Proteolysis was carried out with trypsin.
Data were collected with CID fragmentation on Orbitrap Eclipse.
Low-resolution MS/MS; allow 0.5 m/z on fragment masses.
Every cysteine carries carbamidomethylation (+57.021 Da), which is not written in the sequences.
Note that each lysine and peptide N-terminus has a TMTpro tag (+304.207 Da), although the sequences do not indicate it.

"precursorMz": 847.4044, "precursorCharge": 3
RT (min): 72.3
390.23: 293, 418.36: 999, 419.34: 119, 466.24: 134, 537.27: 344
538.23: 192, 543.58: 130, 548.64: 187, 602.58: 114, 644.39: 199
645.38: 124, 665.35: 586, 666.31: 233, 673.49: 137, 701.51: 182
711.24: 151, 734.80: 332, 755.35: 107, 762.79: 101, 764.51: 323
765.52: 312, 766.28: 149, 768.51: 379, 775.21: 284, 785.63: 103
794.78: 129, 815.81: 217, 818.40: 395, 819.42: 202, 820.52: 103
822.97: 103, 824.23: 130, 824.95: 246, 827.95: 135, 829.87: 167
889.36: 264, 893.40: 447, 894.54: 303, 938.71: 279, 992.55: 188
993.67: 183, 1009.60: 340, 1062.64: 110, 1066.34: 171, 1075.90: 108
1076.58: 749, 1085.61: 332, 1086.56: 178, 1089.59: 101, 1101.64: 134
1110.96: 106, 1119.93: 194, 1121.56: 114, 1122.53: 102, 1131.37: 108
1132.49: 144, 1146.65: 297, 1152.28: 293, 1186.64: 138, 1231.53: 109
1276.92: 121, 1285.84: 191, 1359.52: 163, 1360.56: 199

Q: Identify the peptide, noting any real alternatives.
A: LPEGCGGGGGGSEEVEVQFSAGR [confident]

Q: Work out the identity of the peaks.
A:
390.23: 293 y4, 418.36: 999 b1, 419.34: 119 b1 iso1, 466.24: 134 ?, 537.27: 344 y5
538.23: 192 ?, 543.58: 130 ?, 548.64: 187 ?, 602.58: 114 b11^2, 644.39: 199 b3
645.38: 124 ?, 665.35: 586 y6, 666.31: 233 y6 iso1, 673.49: 137 ?, 701.51: 182 b4 or b13-H2O^2
711.24: 151 ?, 734.80: 332 ?, 755.35: 107 ?, 762.79: 101 ?, 764.51: 323 y7
765.52: 312 ?, 766.28: 149 ?, 768.51: 379 ?, 775.21: 284 ?, 785.63: 103 ?
794.78: 129 ?, 815.81: 217 ?, 818.40: 395 ?, 819.42: 202 ?, 820.52: 103 ?
822.97: 103 ?, 824.23: 130 ?, 824.95: 246 ?, 827.95: 135 ?, 829.87: 167 ?
889.36: 264 ?, 893.40: 447 y8, 894.54: 303 y8 iso1, 938.71: 279 b17^2, 992.55: 188 y9
993.67: 183 ?, 1009.60: 340 ?, 1062.64: 110 ?, 1066.34: 171 ?, 1075.90: 108 ?
1076.58: 749 ?, 1085.61: 332 ?, 1086.56: 178 ?, 1089.59: 101 b9, 1101.64: 134 ?
1110.96: 106 ?, 1119.93: 194 ?, 1121.56: 114 y10, 1122.53: 102 y10 iso1, 1131.37: 108 ?
1132.49: 144 ?, 1146.65: 297 b10, 1152.28: 293 ?, 1186.64: 138 ?, 1231.53: 109 ?
1276.92: 121 ?, 1285.84: 191 ?, 1359.52: 163 ?, 1360.56: 199 ?

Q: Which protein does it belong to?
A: Carnosine N-methyltransferase (CARNMT1, Q8N4J0), residues 14 to 36.

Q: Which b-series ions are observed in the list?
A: b1, b3, b9, b10, b11 and b17.

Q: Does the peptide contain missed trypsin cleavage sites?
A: Zero missed sites.

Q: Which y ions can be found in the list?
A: y4, y5, y6, y7, y8, y9 and y10.